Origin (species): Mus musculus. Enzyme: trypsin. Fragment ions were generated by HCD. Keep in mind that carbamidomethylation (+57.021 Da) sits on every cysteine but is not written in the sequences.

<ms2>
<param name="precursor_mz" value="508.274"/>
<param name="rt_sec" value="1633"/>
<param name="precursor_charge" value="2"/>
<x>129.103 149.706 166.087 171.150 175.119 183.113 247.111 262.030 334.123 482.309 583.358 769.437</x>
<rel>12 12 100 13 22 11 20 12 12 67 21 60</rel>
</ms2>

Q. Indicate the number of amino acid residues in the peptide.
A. Peptide length = 8 residues.

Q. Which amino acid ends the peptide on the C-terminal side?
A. R = arginine.

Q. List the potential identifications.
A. {"VM(+15.99)WTPPLR": "99%"}

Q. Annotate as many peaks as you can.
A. y(1) = 175.119; b(2)-CH4SO = 183.113; b(2) = 247.111; internal M(+15.99)W = 334.123; y(4) = 482.309; y(5) = 583.358; y(6) = 769.437

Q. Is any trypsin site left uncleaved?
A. Zero.

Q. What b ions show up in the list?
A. b2.

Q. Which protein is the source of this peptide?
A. Probable C-mannosyltransferase DPY19L2 (Dpy19l2, P0CW70), residues 306 to 313 (not unique: other genes encoding it, 1).

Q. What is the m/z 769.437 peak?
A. The ion y(6) accounts for m/z 769.437: the last 6 residues (WTPPLR), charge 1+.